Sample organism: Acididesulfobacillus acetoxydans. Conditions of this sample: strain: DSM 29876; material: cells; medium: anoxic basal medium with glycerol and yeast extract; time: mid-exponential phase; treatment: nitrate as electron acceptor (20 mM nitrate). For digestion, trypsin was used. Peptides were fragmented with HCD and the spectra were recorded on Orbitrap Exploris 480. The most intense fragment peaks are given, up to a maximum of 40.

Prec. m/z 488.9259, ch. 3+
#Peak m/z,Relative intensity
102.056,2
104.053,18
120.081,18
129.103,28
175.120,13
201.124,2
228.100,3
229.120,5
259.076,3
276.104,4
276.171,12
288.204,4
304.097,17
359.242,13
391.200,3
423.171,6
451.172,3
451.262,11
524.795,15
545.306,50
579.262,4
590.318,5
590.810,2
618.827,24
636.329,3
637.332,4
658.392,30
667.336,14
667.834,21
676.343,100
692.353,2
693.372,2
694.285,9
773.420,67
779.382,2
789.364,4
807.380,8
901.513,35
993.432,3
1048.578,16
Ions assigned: 102.056 -> E immonium; 104.053 -> M immonium; 120.081 -> F immonium; 175.120 -> y1+; 201.124 -> a2+; 229.120 -> b2+; 276.171 -> internal FK; 288.204 -> y2+; 304.097 -> internal N[Deamidated]GM; 359.242 -> y3+; 391.200 -> internal FKD; 451.262 -> y8++; 524.795 -> y9++; 545.306 -> y5+; 590.318 -> y10++; 618.827 -> y11++; 658.392 -> y6+; 667.336 -> y12-H2O++; 667.834 -> y12-NH3++; 676.343 -> y12++; 692.353 -> b6+; 773.420 -> y7+; 779.382 -> a7+; 789.364 -> b7-H2O+; 807.380 -> b7+; 901.513 -> y8+; 1048.578 -> y9+
Peptide candidates:
1. IN[Deamidated]GMFKDIGEALR, 99%
Chemical formula: C64H105N17O20S
Precursor error: +7.9 ppm
Bond coverage: 11 of 12
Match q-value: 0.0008
Taxon: Acididesulfobacillus acetoxydans
Neutral mass: 1463.756 Da